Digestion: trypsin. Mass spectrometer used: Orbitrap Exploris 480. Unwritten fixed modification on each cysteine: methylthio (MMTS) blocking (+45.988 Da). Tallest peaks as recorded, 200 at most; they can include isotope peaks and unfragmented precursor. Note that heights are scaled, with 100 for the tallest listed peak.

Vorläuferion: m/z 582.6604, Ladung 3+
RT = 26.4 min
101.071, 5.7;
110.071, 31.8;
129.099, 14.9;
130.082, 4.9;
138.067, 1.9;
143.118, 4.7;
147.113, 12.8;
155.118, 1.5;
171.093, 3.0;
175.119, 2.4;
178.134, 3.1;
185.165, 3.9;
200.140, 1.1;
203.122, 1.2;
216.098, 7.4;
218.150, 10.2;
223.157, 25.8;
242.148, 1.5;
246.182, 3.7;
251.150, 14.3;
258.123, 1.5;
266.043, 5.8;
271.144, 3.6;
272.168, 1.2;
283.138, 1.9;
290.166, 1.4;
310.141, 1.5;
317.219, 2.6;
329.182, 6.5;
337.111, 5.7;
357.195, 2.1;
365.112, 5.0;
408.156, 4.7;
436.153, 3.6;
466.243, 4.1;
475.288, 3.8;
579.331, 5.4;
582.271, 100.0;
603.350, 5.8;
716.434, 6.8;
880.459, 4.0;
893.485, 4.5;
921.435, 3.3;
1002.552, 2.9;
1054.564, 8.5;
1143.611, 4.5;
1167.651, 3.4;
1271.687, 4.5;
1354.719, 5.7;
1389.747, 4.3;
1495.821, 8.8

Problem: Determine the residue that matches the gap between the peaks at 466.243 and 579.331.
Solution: The observed gap, 113.088, agrees with the residue mass of leucine or isoleucine (L/I), 113.084.

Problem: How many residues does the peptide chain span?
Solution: 15 residues in total.

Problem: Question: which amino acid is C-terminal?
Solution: K (lysine).

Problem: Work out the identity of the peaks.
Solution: y1 147.11 | y2 246.18 | y4 475.29 | y5 603.35 | y6 716.43 | y9 1054.56 | y10 1167.65 | y13 1495.82 | b2 251.15 | b4 466.24 | b5 579.33 | b5^2+ 290.17 | b8 893.49 | b11 1271.69 | b12-H2O 1354.72 | a2 223.16 | int(SQ) 216.10 | int(ISQ) 329.18 | imm(Q) 101.07 | imm(H) 110.07

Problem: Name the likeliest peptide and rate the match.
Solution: HISQLLNSHIQTQVK
Conf.: firm, 99%

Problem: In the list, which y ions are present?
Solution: y1, y2, y4, y5, y6, y9, y10 and y13.